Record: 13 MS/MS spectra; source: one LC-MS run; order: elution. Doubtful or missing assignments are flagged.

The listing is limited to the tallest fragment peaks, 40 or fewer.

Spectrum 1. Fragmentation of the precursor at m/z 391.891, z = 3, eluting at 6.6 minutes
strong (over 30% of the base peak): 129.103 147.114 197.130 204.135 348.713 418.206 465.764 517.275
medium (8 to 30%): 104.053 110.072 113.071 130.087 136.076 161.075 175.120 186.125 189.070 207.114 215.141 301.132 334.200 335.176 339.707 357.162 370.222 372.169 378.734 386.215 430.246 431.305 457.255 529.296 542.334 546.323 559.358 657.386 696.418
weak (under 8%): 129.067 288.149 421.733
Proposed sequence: MRIQKVNER
Estimated confidence: probable
Not ruled out: ELAYHQGKVK with an M+1 precursor - outside chance
Explained intensity: 18%
Cleavages seen: 5 of 8
Matched peaks under the best match:
M immonium	104.05
y1	175.12
b2	288.15
b6-NH3++	370.22
b6++	378.73
prec-NH3+++	386.22
y3	418.21
y4	517.28
b4	529.30
b5	657.39

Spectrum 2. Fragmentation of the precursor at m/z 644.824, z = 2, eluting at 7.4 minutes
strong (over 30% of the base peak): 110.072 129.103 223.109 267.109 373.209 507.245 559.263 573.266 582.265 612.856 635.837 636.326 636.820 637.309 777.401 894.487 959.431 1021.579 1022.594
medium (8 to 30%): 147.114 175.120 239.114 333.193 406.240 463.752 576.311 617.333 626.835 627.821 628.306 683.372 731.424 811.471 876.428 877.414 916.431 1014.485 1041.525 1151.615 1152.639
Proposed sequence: KFHEMATAPEK
Estimated confidence: probable
Explained intensity: 19%
Cleavages seen: 4 of 10
Matched peaks:
H immonium	110.07
y1-H2O	129.10
y1	147.11
y3	373.21
b9++	507.25
y8	876.43
b8	916.43

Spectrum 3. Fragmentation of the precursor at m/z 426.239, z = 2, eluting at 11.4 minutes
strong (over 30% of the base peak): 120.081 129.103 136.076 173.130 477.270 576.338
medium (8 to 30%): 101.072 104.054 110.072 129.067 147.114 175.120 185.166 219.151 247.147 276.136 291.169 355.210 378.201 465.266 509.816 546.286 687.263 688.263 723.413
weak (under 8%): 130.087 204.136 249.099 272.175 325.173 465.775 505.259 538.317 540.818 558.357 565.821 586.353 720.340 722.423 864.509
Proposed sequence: GAFVVSSGK
Estimated confidence: secure
Explained intensity: 51%
Cleavages seen: 7 of 8
Matched peaks:
a2	101.07
F immonium	120.08
b2	129.07
y1-H2O	129.10
y1-NH3	130.09
y1	147.11
y2	204.14
b3	276.14
y3	291.17
y4	378.20
y5	477.27
y6	576.34
y7	723.41

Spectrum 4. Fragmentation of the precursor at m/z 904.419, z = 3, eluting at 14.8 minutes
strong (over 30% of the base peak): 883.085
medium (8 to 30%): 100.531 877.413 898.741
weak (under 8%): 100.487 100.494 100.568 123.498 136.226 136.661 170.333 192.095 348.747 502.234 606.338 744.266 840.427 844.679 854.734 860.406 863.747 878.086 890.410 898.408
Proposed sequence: SREEM[Oxidation]PARAEEAHHAEEEGINFR
Estimated confidence: uncertain
Matched peaks:
b4	502.23
y5	606.34
prec-CH4SO+++	883.09
prec-H2O+++	898.41
prec-NH3+++	898.74

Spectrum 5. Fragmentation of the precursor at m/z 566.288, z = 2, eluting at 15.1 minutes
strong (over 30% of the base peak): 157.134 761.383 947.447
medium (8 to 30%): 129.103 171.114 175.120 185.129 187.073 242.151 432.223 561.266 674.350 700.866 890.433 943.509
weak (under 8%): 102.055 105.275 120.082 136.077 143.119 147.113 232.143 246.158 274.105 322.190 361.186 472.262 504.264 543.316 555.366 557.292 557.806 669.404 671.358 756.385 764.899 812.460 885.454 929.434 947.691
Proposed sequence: ALGESLEAEGR
Estimated confidence: secure
Explained intensity: 73%
Cleavages seen: 9 of 10
Matched peaks:
E immonium	102.06
internal LG-CO	143.12
a2	157.13
internal LG	171.11
y1	175.12
b2	185.13
internal GE	187.07
y2	232.14
b3	242.15
internal GES	274.11
y3	361.19
y4	432.22
y5	561.27
y6	674.35
y7	761.38
y8	890.43
y9-H2O	929.43
y9	947.45

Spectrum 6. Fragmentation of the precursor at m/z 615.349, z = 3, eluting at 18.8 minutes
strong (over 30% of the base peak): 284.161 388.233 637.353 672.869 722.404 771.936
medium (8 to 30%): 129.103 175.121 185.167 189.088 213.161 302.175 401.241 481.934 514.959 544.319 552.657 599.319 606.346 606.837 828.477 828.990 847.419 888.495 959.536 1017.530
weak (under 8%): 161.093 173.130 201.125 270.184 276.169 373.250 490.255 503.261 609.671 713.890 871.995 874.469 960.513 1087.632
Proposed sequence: TSLVVAGEKAGSKLEQAR
Estimated confidence: secure
Explained intensity: 78%
Cleavages seen: 11 of 17
Matched peaks:
a2	161.09
internal SL-CO	173.13
y1	175.12
internal LV-CO	185.17
b2	189.09
internal SL	201.13
internal LV	213.16
internal VVA	270.18
b3-H2O	284.16
b3	302.18
a4	373.25
b4	401.24
y4	503.26
y15+++	514.96
y10++	544.32
y16+++	552.66
y5-NH3	599.32
b13-NH3++	606.35
prec-NH3+++	609.67
y12++	637.35
y13++	672.87
y14-NH3++	713.89
y14++	722.40
y15++	771.94
y16++	828.48
y17++	872.00
y8	888.50
y9	959.54
y10	1087.63

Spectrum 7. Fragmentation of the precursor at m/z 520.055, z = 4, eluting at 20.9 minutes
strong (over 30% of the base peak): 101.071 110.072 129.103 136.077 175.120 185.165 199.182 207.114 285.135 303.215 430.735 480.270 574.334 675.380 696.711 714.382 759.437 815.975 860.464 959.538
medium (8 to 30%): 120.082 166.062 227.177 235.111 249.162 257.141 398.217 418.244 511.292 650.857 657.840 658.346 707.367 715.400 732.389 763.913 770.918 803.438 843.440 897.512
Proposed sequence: VLAYLDTVEKAKSKEIAAK
Estimated confidence: uncertain
Matched peaks:
y1-H2O	129.10
Y immonium	136.08
a2	185.17
b6	675.38
y14++	759.44
y15++	815.98
y16++	897.51

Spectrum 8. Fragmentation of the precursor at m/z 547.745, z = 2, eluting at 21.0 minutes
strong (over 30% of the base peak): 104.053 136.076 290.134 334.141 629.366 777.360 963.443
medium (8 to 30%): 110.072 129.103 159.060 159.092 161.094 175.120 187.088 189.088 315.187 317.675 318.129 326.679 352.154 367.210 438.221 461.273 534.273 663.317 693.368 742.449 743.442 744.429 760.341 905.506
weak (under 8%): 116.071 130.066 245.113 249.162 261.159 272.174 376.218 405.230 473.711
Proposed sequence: MWNEEMVR
Estimated confidence: secure
Explained intensity: 42%
Cleavages seen: 6 of 7
Matched peaks:
M immonium	104.05
W immonium	159.09
y1	175.12
a2	290.13
b2	318.13
y3	405.23
y7-NH3++	473.71
y4	534.27
y5	663.32
y6-NH3	760.34
y6	777.36
y7	963.44
Likely co-fragmented peptide: STYLPASLGGK (2+), giving b2 189.09, y3 261.16, b3 352.15, y5 461.27, y7 629.37, y8 742.45

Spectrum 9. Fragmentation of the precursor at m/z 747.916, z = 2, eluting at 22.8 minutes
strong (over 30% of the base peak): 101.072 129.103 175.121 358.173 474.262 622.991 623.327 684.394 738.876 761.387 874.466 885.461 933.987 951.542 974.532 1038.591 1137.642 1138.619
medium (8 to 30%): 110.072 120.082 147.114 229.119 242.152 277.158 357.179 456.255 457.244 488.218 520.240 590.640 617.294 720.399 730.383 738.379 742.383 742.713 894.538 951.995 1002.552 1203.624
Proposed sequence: TGAQVSGPIPLPTEK
Estimated confidence: secure
Explained intensity: 42%
Cleavages seen: 7 of 14
Matched peaks:
Q immonium	101.07
y1-H2O	129.10
y1	147.11
b4	358.17
y4-H2O	456.26
b5	457.24
y4	474.26
y6	684.39
y8	894.54
y9	951.54
y10	1038.59
y11	1137.64

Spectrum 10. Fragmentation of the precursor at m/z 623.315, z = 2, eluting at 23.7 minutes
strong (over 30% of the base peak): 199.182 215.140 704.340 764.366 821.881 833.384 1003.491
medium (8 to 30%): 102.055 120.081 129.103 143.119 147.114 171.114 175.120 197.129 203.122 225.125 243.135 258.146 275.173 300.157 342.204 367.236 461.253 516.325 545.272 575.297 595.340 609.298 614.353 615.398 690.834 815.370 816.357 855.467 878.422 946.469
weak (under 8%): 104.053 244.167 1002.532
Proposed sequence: ELGLEENWQK
Estimated confidence: secure
Explained intensity: 56%
Cleavages seen: 8 of 9
Matched peaks:
a1	102.06
y1-H2O	129.10
internal LG-CO	143.12
y1	147.11
internal LG	171.11
a2	215.14
b2-H2O	225.13
b2	243.14
y2-NH3	258.15
y2	275.17
b3	300.16
y3	461.25
y4	575.30
y5	704.34
y6-H2O	815.37
y6-NH3	816.36
y6	833.38
y7	946.47
y8	1003.49

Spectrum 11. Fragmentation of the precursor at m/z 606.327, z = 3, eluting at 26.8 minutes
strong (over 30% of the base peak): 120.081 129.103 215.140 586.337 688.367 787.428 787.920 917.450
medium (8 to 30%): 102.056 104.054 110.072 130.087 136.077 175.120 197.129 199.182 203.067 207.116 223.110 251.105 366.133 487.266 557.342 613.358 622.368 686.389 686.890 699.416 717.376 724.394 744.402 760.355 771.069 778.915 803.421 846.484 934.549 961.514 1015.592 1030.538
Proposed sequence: TRPQSFAEIVGQAEGVK
Estimated confidence: probable
Explained intensity: 33%
Cleavages seen: 4 of 16
Matched peaks:
E immonium	102.06
F immonium	120.08
y1-H2O	129.10
y1-NH3	130.09
y7	688.37
b6	717.38
y8	787.43
b8	917.45
b9	1030.54

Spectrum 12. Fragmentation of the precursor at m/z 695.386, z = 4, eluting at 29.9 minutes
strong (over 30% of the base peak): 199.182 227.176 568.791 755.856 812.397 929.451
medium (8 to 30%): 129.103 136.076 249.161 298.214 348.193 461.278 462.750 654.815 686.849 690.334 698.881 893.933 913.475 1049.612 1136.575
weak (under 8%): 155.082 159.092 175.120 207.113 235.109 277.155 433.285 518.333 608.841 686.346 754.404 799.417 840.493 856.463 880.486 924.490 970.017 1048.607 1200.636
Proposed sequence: YLKLPPQIDLSNPVYSKEYIGAAAK
Estimated confidence: probable
Explained intensity: 14%
Cleavages seen: 7 of 24
Matched peaks:
y1-H2O	129.10
Y immonium	136.08
a2	249.16
b2	277.16
b4	518.33
y13++	698.88
y21+++	754.40
y15++	799.42
b7	840.49
y17++	913.48
y18++	970.02
y11	1200.64
Likely co-fragmented peptide: LIAYLMAGDPDYETSLRR (3+), giving y1 175.12, b2 227.18, b3 298.21, b4 461.28, y7 924.49, y9 1136.58

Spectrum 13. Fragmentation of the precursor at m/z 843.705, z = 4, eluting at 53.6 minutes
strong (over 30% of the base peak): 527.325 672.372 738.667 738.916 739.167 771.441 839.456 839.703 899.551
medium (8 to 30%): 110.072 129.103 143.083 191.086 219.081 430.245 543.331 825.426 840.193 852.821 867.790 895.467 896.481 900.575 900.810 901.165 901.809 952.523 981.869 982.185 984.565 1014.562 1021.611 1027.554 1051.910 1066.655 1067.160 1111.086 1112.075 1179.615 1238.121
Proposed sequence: SMSDPIADFLTRIRNAGLVYHDKVEIPASR
Estimated confidence: probable
Explained intensity: 33%
Cleavages seen: 8 of 29
Matched peaks:
H immonium	110.07
a2	191.09
b2	219.08
y4	430.25
y5	543.33
y6	672.37
y7	771.44
b23+++	867.79
b24+++	900.81
y26+++	984.57
y9	1014.56
y28+++	1051.91
b20++	1111.09
b21++	1179.62

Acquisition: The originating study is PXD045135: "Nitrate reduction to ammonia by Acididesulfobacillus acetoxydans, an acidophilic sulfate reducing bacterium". Sample: Acididesulfobacillus acetoxydans. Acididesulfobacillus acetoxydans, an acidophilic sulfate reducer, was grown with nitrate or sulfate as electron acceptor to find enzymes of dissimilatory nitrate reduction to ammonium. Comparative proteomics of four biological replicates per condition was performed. The digest was prepared with trypsin. Fragmentation by HCD; spectra measured on Orbitrap Exploris 480.